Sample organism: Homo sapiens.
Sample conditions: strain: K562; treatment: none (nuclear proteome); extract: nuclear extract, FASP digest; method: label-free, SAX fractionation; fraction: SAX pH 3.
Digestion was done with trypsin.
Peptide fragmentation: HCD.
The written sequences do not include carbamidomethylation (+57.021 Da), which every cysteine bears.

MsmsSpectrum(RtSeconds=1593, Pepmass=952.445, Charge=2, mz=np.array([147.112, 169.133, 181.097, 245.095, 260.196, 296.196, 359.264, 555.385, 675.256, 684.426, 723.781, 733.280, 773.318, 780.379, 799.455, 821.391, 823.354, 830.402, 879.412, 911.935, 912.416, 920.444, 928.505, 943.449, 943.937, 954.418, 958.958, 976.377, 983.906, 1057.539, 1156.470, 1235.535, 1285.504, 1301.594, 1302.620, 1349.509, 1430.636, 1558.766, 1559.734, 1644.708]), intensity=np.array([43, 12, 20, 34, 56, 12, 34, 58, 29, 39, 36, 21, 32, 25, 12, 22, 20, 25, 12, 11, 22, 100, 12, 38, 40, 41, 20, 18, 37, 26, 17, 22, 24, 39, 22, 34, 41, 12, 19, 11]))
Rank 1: M(+15.99)PTKEDEEEDEPVVIK
Est. probability: 99%
Other contenders: none in contention
PTMs: oxidation on M1; Monoisotopic mass: 1902.8768 Da; Bond coverage: 13 of 15; From protein: Targeting protein for Xklp2 (TPX2, Q9ULW0); Residues: 497-512; Order not fixed by the main ion series: M1-P2, D6-E7
Interpreted peaks:
147.112  y1
181.097  b2-64
245.095  b2
260.196  y2
296.196  PVV internal
359.264  y3
555.385  y5
675.256  b11^2
684.426  y6
723.781  b12^2
773.318  b13^2
799.455  y7
821.391  y14-18^2
830.402  y14^2
920.444  parent-64^2
928.505  y8
943.449  parent-18^2
943.937  parent-17^2
976.377  b8
1057.539  y9
1285.504  b11-64
1301.594  y11
1349.509  b11
1430.636  y12
1558.766  y13
1644.708  b14